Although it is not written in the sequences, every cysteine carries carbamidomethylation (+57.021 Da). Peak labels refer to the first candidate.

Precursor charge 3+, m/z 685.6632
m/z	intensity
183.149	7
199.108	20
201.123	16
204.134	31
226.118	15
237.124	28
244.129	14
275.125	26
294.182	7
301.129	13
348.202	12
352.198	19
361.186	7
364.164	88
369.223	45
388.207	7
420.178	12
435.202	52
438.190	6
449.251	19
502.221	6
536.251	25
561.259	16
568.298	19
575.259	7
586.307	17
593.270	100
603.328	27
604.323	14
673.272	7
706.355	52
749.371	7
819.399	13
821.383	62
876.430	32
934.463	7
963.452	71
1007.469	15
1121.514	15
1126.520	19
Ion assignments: y6 593.270 | y3 364.164 | y8 821.383 | y7 706.355 | y4 435.202 | y2 204.134 | int. HH 275.125 | y5 536.251 | b2 199.108 | b4 449.251 | b5-H2O 568.298 | b5 586.307 | b10++ 561.259 | b10 1121.514 | b9 1007.469 | int. HY 301.129 | int. PIH 348.202 | y6-H2O 575.259 | y9 934.463 | int. IHH 388.207 | b6 749.371 | b3-H2O 294.182 | int. HHY 438.190
Rank 1: TPIHHYSGNNLDLGTACGK (99%)
Modified residues: only the fixed ones
Molecular formula: C87H135N27O29S
Calculated mass: 2053.9640 Da
Bond coverage: 13 of 18
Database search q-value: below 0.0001
From protein: 60S ribosomal protein L30 (LMXM_34_0240, E9B5R2)
Observed mass: 2053.968 Da
Residues whose order the peaks leave open: T1-P2, I3-H4, S7-N9, G18-K19
Probable second peptide in the scan: AATYSGTDYAPPR, 2+, precursor 685.32. Ions: b3 244.129 | y3 369.223 | y5 603.328 | y7 819.399 | y9 963.452 | y10 1126.520

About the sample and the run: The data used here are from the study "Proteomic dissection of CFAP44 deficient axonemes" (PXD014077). Organism(s): Leishmania mexicana MHOM/GT/2001/U1103. Sample conditions: strain: MHOM/GT/2001/U1103 Cas9 T7; material: flagellar skeletons (axonemes) of promastigotes; genotype: parental (Cas9 T7); extract: detergent- and salt-insoluble flagellar skeleton fraction. Enzyme used for proteolysis: trypsin. Acquired on Q Exactive with HCD.